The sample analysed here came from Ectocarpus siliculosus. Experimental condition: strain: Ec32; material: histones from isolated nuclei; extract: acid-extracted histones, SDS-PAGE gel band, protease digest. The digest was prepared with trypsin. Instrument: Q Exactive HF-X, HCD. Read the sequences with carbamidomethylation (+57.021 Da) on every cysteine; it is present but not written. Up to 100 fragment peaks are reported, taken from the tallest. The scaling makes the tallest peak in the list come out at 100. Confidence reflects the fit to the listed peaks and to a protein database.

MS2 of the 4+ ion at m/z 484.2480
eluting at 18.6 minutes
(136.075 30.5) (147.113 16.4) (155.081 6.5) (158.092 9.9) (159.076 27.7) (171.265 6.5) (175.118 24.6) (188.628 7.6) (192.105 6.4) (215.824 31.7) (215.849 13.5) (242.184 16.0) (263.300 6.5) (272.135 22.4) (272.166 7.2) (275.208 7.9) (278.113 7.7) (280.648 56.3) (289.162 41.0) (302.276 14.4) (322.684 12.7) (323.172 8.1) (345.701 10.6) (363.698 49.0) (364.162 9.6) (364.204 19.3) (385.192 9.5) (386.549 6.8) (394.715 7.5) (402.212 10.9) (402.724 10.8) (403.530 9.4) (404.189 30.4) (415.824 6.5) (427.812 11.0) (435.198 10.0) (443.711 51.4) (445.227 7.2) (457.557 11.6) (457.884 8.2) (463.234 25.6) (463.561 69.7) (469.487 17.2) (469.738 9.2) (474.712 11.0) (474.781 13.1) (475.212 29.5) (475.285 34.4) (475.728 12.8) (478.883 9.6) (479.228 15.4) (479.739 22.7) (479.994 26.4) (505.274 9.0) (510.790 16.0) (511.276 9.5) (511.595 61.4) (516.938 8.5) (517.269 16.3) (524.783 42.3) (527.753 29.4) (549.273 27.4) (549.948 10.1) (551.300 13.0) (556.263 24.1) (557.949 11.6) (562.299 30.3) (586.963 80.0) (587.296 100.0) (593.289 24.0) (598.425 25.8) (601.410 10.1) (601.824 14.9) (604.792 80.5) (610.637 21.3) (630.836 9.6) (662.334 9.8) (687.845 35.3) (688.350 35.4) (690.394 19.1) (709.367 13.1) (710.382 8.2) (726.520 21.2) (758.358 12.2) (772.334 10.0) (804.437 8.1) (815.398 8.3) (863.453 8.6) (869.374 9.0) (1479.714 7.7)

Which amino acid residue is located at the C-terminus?
R = arginine.

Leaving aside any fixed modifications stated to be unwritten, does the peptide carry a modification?
No, none.

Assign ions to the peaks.
175.118  y1 +R
289.162  y3 +GG
404.189  y4 +D
280.648  y5++ +R
443.711  y9++
479.228  y10++ +A
527.753  y11++ +P
556.263  y12++ +G
604.792  y13++ +P
403.530  y13+++
511.595  y16+++ +PAR
159.076  b2 +SA
402.212  b4 +SR
363.698  b7++ +PAR
524.783  b11++
601.824  b13++ +PG
687.845  b15++ +GD
549.273  b17+++ +RD
587.296  b19+++ +GG
158.092  y1-NH3
272.135  y3-NH3
772.334  y8-NH3
869.374  y9-NH3
435.198  y9-NH3++
709.367  b7-NH3
863.453  b9-NH3
479.739  parent-H2O++++
479.994  parent-NH3++++
155.081  internal PG
323.172  internal PGPA
688.350  b15++ iso1

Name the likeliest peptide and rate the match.
1) SASRPARPGPAPGGDRDGGR (0.99)

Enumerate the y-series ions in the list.
y1, y3, y4, y5, y9, y10, y11, y12, y13 and y16.